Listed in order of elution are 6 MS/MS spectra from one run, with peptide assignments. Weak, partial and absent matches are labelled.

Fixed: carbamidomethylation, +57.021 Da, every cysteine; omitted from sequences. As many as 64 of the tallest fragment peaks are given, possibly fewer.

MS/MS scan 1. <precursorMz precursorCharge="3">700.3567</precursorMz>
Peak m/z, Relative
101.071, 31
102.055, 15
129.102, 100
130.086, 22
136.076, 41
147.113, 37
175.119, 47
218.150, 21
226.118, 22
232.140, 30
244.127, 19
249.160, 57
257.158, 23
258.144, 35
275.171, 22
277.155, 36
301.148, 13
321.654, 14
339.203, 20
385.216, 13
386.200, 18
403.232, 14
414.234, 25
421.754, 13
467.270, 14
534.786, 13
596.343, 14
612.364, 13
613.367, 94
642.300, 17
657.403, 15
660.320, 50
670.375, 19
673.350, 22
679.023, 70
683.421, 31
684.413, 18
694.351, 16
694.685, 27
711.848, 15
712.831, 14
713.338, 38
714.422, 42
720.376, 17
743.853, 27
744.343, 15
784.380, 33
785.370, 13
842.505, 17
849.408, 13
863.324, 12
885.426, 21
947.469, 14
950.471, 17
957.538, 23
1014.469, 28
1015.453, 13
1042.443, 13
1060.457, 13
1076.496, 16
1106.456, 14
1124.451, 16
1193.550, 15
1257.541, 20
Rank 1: unidentified

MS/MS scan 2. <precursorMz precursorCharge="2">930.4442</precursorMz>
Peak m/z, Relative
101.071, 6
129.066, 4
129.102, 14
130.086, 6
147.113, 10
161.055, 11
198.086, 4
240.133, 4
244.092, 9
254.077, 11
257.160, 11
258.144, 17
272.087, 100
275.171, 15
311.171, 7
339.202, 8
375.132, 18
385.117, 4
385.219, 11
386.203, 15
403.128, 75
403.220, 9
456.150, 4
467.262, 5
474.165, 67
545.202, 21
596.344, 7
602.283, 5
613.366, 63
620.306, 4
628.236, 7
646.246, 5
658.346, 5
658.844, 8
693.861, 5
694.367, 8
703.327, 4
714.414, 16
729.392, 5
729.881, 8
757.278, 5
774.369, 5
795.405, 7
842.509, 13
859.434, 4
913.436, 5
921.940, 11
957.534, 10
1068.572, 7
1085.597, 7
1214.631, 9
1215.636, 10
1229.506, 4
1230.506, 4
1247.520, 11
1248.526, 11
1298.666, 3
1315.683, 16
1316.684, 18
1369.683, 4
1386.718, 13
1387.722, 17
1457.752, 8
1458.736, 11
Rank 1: (+27.99)-DQMAATEQDKTPLQQK
Match confidence: highly likely, 90%
Next best: n/a
Modified residues: formylation on the N-terminus | Error: +0.4 ppm | Explained intensity: 87% | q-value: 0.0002 | Order not shown by the fragments: D1-Q2, P12-Q14
Matched peaks: y(1) (147.11), y(2) (275.17), y(5) (613.37), y(6) (714.41), y(7) (842.51), y(8) (957.53), y(9) (1085.60), y(10) (1214.63), y(11) (1315.68), y(11)++ (658.35), y(12) (1386.72), y(12)++ (693.86), y(13) (1457.75), b(2) (272.09), b(3) (403.13), b(4) (474.17), b(5) (545.20), b(6) (646.25), b(11) (1247.52), y(1)-H2O (129.10), y(1)-NH3 (130.09), y(2)-H2O (257.16), y(2)-NH3 (258.14), y(3)-H2O (385.22), y(3)-NH3 (386.20), y(5)-NH3 (596.34), y(9)-NH3 (1068.57), y(11)-NH3 (1298.67), y(12)-NH3 (1369.68), b(2)-H2O (254.08), b(3)-H2O (385.12), b(4)-H2O (456.15), b(6)-H2O (628.24), b(7)-H2O (757.28), b(11)-H2O (1229.51), a(2) (244.09), a(3) (375.13), internal-PLQ (339.20), internal-PLQQ (467.26), immonium Q (101.07), y(11)++ isotope (658.84), y(12)++ isotope (694.37), y(10) isotope (1215.64), b(11)-H2O isotope (1230.51), b(11) isotope (1248.53), y(11) isotope (1316.68), y(12) isotope (1387.72)

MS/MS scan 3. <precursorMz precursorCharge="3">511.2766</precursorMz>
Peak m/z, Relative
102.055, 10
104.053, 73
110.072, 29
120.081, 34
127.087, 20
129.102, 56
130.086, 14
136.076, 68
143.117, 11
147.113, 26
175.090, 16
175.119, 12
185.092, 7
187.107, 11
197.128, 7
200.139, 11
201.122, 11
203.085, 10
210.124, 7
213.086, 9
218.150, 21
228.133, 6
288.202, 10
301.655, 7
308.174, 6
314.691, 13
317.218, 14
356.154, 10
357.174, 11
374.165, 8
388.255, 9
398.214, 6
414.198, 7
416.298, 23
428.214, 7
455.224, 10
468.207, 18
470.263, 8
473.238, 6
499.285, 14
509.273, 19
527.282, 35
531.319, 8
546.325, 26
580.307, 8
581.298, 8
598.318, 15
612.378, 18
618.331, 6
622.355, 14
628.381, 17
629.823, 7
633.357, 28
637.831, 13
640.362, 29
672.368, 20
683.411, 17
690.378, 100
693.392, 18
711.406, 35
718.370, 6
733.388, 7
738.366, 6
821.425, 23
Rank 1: (+27.99)-KAEIGIAMGSGTAVAK
Match confidence: highly likely, 85%
Next best: n/a
Modified residues: formylation on the N-terminus | Error: +0.3 ppm | Explained intensity: 60% | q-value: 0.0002 | Order not shown by the fragments: K1-A2, G11-T12
Matched peaks: y(1) (147.11), y(2) (218.15), y(3) (317.22), y(4) (388.26), y(6) (546.33), y(7) (633.36), y(8) (690.38), y(9) (821.43), b(2) (228.13), b(3) (357.17), b(4) (470.26), b(5) (527.28), b(6) (640.36), b(7) (711.41), y(1)-NH3 (130.09), y(2)-NH3 (201.12), y(7)-H2O++ (308.17), y(8)-H2O (672.37), b(2)-H2O (210.12), b(5)-H2O (509.27), b(6)-H2O (622.36), b(7)-H2O (693.39), a(1) (129.10), a(2) (200.14), a(5) (499.29), a(7) (683.41), internal-AM-CO (175.09), internal-AM (203.09), immonium E (102.06), immonium M (104.05)

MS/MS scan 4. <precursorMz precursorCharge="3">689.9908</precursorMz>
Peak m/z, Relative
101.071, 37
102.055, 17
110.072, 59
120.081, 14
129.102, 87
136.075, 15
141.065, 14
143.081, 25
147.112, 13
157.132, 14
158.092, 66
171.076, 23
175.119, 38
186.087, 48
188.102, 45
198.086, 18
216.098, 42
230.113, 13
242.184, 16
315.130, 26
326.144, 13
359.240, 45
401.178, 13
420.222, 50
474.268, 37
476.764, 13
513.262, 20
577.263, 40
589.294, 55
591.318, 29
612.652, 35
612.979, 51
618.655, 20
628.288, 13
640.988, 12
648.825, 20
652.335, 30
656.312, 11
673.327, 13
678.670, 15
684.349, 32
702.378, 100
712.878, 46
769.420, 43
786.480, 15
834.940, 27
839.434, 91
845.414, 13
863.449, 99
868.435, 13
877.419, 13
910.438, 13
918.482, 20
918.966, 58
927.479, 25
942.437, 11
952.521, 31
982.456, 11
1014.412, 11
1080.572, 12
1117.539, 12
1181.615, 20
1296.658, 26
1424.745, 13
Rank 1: not identified

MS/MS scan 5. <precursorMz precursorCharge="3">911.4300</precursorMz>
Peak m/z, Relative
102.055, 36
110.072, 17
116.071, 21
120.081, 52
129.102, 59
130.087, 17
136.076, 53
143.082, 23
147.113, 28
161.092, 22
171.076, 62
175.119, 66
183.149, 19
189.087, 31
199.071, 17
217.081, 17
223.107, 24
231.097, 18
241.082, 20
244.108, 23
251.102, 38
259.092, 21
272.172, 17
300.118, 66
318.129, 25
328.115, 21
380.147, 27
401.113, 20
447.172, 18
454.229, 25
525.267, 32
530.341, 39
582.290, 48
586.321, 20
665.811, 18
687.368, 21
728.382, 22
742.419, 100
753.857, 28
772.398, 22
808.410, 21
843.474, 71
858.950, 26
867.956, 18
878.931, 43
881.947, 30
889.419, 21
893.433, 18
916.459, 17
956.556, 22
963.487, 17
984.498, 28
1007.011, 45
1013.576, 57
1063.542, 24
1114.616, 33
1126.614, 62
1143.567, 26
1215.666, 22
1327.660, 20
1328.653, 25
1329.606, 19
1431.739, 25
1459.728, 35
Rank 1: STEECLSYFGVS(+27.99)ETTGLTPDQVKR
Match confidence: more likely than not, 80%
Next best: n/a
Matched peaks: y(1) (175.12), y(4) (530.34), y(6) (742.42), y(7) (843.47), y(8) (956.56), y(9) (1013.58), y(10) (1114.62), y(11) (1215.67), y(13) (1459.73), y(15)++ (808.41), y(16)++ (881.95), y(17)++ (963.49), y(18)++ (1007.01), y(19)++ (1063.54), y(20)++ (1143.57), b(2) (189.09), b(3) (318.13), b(4) (447.17), y(12)-NH3 (1327.66), b(2)-H2O (171.08), b(3)-H2O (300.12), a(2) (161.09), internal-SY-CO (223.11), internal-TE (231.10), internal-EE-H2O (241.08), internal-SY (251.10), internal-EE (259.09), immonium E (102.06), immonium F (120.08), immonium Y (136.08), y(12)-NH3 isotope (1328.65)

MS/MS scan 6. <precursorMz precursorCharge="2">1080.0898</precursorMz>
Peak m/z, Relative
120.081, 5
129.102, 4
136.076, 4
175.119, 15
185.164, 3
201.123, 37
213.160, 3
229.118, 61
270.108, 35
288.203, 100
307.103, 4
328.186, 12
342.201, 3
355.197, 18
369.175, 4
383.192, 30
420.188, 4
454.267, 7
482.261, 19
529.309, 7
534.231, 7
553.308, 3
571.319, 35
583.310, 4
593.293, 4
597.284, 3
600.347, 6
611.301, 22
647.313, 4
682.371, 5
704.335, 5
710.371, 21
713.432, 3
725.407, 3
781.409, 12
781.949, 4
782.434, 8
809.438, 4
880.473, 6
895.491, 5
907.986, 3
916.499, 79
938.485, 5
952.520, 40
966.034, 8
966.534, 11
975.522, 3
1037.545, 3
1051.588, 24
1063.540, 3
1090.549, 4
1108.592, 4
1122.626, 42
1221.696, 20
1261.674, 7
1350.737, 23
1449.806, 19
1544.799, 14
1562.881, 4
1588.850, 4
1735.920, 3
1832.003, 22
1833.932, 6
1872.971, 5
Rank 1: DIVPGDIVEVAVGD(-18.01)KVPADIR
Match confidence: about even, 45%
Next best: DIVPGDIVEVAVGD(-18.01)KVPADLR (about even, 45%)
Leucine and isoleucine cannot be told apart here.
Matched peaks, assuming the first: y(1) (175.12), y(2) (288.20), y(5) (571.32), y(8) (895.49), y(9) (952.52), y(10) (1051.59), y(11) (1122.63), y(12) (1221.70), y(13) (1350.74), y(14) (1449.81), y(14)++ (725.41), y(15) (1562.88), y(15)++ (781.95), y(18) (1832.00), y(18)++ (916.50), y(19)++ (966.03), b(2) (229.12), b(3) (328.19), b(5) (482.26), b(6) (597.28), b(7) (710.37), b(8) (809.44), b(9) (938.49), b(10) (1037.55), b(11) (1108.59), b(16) (1588.85), y(5)-H2O (553.31), y(18)-NH3++ (907.99), a(2) (201.12), a(5) (454.27), internal-IV-CO (185.16), internal-IV (213.16), internal-PGD (270.11), internal-IVE (342.20), internal-VPGD (369.18), internal-PGDI (383.19), internal-PGDIVE (611.30), y(19)++ isotope (966.53)

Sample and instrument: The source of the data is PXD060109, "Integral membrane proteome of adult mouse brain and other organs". The sample is from Mus musculus. Label-free quantitative proteomics of integral membrane fractions from brain and other organs of adult wild-type mice, used to compare the abundance of calcium transport systems (PMCA, NCX, SERCA) across tissues. There is one run per tissue. Conditions of this sample: genotype: wild type; material: skeletal muscle; extract: integral membrane fraction (carbonate-extracted); time: adult. The protease used was trypsin.